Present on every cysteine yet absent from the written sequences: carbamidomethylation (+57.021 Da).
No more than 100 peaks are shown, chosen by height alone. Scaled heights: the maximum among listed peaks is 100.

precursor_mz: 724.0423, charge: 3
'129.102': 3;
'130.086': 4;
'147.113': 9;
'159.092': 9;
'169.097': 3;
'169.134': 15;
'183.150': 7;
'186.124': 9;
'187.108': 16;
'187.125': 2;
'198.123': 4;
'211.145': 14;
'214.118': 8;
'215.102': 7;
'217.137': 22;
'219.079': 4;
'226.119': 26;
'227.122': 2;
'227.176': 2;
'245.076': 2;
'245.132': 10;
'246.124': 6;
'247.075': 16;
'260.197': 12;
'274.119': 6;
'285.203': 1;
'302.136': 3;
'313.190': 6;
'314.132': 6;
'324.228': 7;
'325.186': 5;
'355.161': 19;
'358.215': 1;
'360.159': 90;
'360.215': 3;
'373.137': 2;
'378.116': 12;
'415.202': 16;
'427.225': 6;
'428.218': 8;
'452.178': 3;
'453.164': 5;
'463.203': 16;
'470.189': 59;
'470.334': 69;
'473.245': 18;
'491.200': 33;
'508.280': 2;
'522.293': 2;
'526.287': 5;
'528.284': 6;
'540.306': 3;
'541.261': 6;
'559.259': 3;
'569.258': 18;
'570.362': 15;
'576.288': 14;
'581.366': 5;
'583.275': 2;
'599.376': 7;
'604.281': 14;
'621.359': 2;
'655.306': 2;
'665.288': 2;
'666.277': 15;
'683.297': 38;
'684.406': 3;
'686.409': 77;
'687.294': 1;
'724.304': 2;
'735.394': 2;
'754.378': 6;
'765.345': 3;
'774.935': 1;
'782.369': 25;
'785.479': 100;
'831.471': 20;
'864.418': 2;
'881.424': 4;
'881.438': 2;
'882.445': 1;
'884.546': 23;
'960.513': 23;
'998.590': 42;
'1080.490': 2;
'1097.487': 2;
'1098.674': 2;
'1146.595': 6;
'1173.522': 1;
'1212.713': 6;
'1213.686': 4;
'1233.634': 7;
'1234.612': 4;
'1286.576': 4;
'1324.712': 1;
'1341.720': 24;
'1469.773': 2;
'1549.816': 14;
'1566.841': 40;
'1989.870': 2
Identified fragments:
y1-H2O	129.102
y1-NH3	130.086
y1	147.113
internal-VS-H2O	169.097
internal-IP-CO	183.150
internal-VN-CO	186.124
internal-VS	187.108
internal-VN-CO M+1	187.125
internal-PQ-CO	198.123
internal-IP	211.145
internal-VN	214.118
internal-DV	215.102
a2	217.137
internal-MD-CO	219.079
internal-PQ	226.119
internal-PQ M+1	227.122
internal-LI	227.176
internal-ED	245.076
b2	245.132
internal-MD	247.075
y2	260.197
internal-PLI	324.228
internal-PQE	355.161
b3	360.159
internal-QED	373.137
internal-MDM	378.116
a4	463.203
internal-PQED	470.189
y4	470.334
b4	491.200
internal-PQEDV	569.258
a5	576.288
y5-H2O	581.366
y5	599.376
b5	604.281
internal-PQEDVN	683.297
y6	686.409
y13^2	735.394
y7	785.479
y8	884.546
y9	998.590
b11	1286.576
y12-NH3	1324.712
y12	1341.720
y13	1469.773
y14-NH3	1549.816
y14	1566.841
Match: LMDMIPQEDVNVVSEPLIK
Est. probability: 0.99
Chemical formula: C95H160N22O31S2
Calculated mass: 2169.1061 Da
Precursor error: -0.5 ppm
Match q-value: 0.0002
From protein: EH domain-containing protein 3 (LOC113499725, A0A7E5W7A8)
Location: 390-408
Protein's organism: Trichoplusia ni
Order not shown by the fragments: L1-M2, E8-V10, P16-L17

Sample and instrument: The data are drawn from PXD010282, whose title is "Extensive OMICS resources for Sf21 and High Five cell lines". The study covers Spodoptera frugiperda and Trichoplusia ni. Recorded for this sample: strain: High Five; material: cells; extract: tryptic peptides, high pH reversed-phase prefractionated; method: MaxQuant Andromeda peak list, HCD FTMS. Digest: trypsin. Multiply charged fragments may be listed at their singly charged m/z, since the data were charge-deconvoluted.